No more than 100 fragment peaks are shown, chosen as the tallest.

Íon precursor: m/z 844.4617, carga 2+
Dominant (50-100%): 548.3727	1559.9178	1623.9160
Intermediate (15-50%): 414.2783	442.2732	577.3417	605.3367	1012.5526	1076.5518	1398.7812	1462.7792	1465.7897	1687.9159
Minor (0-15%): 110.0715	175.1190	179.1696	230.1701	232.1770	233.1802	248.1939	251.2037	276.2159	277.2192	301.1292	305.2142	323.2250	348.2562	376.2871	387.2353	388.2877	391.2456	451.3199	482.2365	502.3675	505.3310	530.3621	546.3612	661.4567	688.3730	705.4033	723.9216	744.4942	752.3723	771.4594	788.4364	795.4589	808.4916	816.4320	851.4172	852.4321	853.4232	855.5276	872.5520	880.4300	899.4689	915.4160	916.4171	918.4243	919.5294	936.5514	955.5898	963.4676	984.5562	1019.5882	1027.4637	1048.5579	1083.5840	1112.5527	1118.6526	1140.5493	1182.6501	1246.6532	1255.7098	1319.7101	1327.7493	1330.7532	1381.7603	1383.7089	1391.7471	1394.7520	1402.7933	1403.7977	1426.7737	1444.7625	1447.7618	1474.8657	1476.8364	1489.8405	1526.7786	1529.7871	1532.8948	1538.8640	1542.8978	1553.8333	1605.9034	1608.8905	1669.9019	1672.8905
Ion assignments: y1 +K(+304.21) = 451.3199, y2 +P = 548.3727, y3 +L = 661.4567, y4 +M(+15.99) = 808.4916, y5 +Q = 936.5514, y6 +M(+15.99) = 1083.5840, y7 +Y = 1246.6532, b1 +(+304.21)-H = 442.2732, b2 +Y = 605.3367, b3 +M(+15.99) = 752.3723, b4 +Q = 880.4300, b5 +M(+15.99) = 1027.4637, b6 +L = 1140.5493, y2-H2O = 530.3621, y4-CH4SO = 744.4942, y5-CH4SO = 872.5520, y5-NH3 = 919.5294, y6-CH4SO = 1019.5882, y7-CH4SO = 1182.6501, b3-CH4SO = 688.3730, b4-CH4SO = 816.4320, b5-CH4SO = 963.4676, b6-CH4SO = 1076.5518, a1 = 414.2783, a2 = 577.3417, a4 = 852.4321, a6 = 1112.5527, prec = 1687.9159, imm(H) = 110.0715, cleaved tag = 305.2142
Best hit: (+304.21)-HYM(+15.99)QM(+15.99)LPK(+304.21)
Reliability: very high
Mods: a TMTpro tag on the N-terminus, oxidation on M3, oxidation on M5 and a TMTpro tag on K8
Chemical formula: C63[13C]14H124N14[15N]4O19S2
Calculated mass: 1686.9083 Da
Matched intensity: 39%
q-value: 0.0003
Source protein: Testin (TES, A0A9F2R0M0)
Protein positions: 125-132
Taxon: Python bivittatus
Order not shown by the fragments: none

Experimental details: The origin of the sample is Python bivittatus. The protease here was trypsin. Note that the instrument was Q Exactive HF-X. Processing: isotope clusters collapsed and converted to charge 1; other peaks left as measured.